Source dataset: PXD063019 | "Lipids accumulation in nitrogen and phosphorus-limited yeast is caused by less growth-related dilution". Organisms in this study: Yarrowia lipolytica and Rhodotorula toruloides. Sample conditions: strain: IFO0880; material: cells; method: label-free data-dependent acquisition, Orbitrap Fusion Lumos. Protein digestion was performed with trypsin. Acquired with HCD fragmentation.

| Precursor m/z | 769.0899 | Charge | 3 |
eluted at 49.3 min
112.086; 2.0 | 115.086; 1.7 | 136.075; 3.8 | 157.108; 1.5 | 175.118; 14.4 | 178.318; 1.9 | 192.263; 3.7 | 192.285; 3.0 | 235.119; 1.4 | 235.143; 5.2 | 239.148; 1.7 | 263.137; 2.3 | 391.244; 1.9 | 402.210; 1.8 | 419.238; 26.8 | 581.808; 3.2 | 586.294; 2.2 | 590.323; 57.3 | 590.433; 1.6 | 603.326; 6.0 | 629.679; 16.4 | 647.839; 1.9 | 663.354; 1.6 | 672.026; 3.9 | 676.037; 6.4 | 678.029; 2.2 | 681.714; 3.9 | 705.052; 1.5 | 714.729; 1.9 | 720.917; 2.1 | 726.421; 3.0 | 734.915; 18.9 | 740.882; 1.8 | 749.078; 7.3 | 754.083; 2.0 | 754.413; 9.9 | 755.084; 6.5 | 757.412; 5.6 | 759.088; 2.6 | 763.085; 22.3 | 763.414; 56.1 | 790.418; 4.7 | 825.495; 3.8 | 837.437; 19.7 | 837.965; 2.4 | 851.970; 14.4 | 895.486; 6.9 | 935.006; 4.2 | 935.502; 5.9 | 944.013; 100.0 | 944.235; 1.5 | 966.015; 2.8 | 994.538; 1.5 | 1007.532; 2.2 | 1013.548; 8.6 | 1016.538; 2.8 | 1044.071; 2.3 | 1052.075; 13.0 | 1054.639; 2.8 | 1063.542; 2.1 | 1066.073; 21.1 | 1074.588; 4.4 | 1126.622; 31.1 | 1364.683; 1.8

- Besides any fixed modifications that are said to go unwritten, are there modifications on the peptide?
  Nope.

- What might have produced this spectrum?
  YVRPPIVVSDVSRPHPMTVR - 99%

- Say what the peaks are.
  944.013: y17++
590.323: y10++
763.414: precursor-NH3+++
1126.622: b10
419.238: b3
763.085: precursor-H2O+++
1066.073: b19++
837.437: y7
734.915: b13++
629.679: y17+++
175.118: y1
851.970: b15++
1013.548: y18-NH3++
895.486: y16++
603.326: y5
935.502: y17-NH3++
235.143: a2
790.418: y14++
935.006: y17-H2O++
681.714: y18+++
136.075: imm. Y
825.495: b7
581.808: y10-NH3++
726.421: b6
1016.538: b18++
966.015: b17++
263.137: b2
586.294: y5-NH3
1007.532: b18-H2O++
1063.542: y9-NH3
112.086: imm. R-NH3
714.729: y19+++
391.244: a3
647.839: y11++
740.882: y13++
402.210: b3-NH3
157.108: y1-H2O
235.119: internal PH